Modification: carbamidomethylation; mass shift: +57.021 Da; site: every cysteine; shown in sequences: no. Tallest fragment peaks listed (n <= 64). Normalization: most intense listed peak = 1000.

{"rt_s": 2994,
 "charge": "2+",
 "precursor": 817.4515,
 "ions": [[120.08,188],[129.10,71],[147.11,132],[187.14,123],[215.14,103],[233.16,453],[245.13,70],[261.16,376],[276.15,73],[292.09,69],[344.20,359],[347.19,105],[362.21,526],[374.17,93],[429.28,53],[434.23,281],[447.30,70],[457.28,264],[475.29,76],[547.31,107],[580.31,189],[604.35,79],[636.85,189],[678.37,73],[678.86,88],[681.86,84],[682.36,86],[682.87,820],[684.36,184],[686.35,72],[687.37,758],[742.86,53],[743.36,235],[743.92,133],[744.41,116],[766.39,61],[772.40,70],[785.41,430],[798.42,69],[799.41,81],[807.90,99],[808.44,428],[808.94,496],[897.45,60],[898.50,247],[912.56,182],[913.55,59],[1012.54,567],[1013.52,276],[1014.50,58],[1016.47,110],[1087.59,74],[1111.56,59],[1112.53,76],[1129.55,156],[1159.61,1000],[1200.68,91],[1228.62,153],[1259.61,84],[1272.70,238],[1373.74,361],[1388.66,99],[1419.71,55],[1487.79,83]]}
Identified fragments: 147.11 is y1 +K; 276.15 is y2 +E; 347.19 is y3 +A; 434.23 is y4 +S; 547.31 is y5 +I; 684.36 is y6 +H; 785.41 is y7 +T; 898.50 is y8 +L; 1012.54 is y9 +N; 1159.61 is y10 +F; 580.31 is y10 2+; 1272.70 is y11 +I; 636.85 is y11 2+; 1373.74 is y12 +T; 687.37 is y12 2+; 743.92 is y13 2+ +L; 261.16 is b2 +FL; 362.21 is b3 +T; 475.29 is b4 +I; 1087.59 is b9; 1200.68 is b10 +I; 1487.79 is b13 +SAE; 129.10 is y1-H2O; 678.37 is y12-H2O 2+; 678.86 is y12-NH3 2+; 344.20 is b3-H2O; 457.28 is b4-H2O; 604.35 is b5-H2O; 233.16 is a2; 447.30 is a4; 808.44 is p-H2O 2+; 808.94 is p-NH3 2+; 187.14 is int(LT-CO); 215.14 is int(LT); 120.08 is imm(F)
Peptide matches:
  FLTIFNLTHISAEK - very high
Modified residues: none
Calculated mass: 1632.8875 Da

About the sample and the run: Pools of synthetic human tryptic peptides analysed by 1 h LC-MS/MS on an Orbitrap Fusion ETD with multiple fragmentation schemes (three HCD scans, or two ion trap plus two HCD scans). The sample: run type: standard. Precursors were fragmented using HCD. Origin: chemical peptide synthesis.